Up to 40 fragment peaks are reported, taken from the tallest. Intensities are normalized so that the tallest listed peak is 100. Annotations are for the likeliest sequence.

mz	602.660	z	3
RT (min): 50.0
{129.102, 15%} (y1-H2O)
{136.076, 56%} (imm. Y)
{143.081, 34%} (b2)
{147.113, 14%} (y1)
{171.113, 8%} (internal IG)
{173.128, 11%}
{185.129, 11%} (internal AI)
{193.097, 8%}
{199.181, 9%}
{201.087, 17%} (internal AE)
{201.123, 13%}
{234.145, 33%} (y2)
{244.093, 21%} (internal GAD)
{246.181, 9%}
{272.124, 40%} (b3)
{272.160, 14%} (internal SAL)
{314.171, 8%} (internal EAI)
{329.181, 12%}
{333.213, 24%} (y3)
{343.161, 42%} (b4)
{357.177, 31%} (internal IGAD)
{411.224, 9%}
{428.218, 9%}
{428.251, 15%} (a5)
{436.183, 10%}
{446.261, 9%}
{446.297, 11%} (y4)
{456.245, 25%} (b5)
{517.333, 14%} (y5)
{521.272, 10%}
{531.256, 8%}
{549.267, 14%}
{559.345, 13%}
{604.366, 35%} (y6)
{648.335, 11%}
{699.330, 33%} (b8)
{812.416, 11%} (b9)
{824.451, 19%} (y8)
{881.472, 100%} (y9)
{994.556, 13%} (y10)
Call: AAEAIGADLIGGYSALVSK (high, 99%)
Calculated monoisotopic mass: 1804.9571 Da
Share of listed intensity explained: 81%
Bond coverage: 14 of 18
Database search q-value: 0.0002
From protein: UPF0210 protein RIL182_03085 (RIL182_03085, C7GEX7)
Taxon: Roseburia intestinalis
Precursor neutral mass: 1804.958 Da
Residues the ladder does not order: G6-D8, G12-Y13

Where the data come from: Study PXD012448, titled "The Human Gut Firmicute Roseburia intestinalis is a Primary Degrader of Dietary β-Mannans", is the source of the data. The sample originates from Roseburia intestinalis L1-82. Experimental condition: strain: L1-82; genome: PRJNA30005; medium: YCFA with 0.5% acetylated galactoglucomannan; time: mid-exponential phase. The protein sample was treated with trypsin for digestion. Instrument: Q Exactive, HCD.